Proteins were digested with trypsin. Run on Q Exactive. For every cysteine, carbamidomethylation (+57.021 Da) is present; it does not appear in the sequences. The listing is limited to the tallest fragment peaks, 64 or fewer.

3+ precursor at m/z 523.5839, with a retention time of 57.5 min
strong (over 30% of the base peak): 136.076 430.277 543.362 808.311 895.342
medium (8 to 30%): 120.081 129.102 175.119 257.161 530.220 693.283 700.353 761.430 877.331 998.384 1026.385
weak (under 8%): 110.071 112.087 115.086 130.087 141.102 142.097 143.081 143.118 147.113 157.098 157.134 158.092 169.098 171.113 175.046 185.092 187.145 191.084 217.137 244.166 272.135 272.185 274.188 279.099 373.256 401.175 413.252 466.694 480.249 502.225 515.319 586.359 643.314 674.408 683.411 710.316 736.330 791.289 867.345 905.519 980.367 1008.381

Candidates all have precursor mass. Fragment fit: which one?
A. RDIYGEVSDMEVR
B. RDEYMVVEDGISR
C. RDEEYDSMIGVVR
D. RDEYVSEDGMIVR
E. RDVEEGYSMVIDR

Candidate C. Ion types: b and y; matched: 4 for A, 3 for B, 15 for C, 4 for D and 2 for E.

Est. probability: 99%
Peak assignments: 112.087 is Imm-R-NH3; 129.102 is internal GV-CO; 136.076 is Imm-Y; 143.118 is internal IG-CO; 157.098 is internal GV; 158.092 is y1-NH3; 171.113 is internal IG; 175.119 is y1; 257.161 is y2-NH3; 272.135 is b2; 272.185 is y5^2; 274.188 is y2; 279.099 is internal YD; 373.256 is y3; 401.175 is b3; 413.252 is y4-NH3; 430.277 is y4; 502.225 is a4; 530.220 is b4; 543.362 is y5; 674.408 is y6; 693.283 is b5; 761.430 is y7; 791.289 is b6-NH3; 808.311 is b6; 867.345 is a7; 877.331 is b7-H2O; 895.342 is b7; 998.384 is a8; 1008.381 is b8-H2O; 1026.385 is b8
Likely interfering peptide: KLDDLDVSPAPSALK (3+), giving 147.113 is y1; 515.319 is y5; 586.359 is y6; 683.411 is y7; 700.353 is b6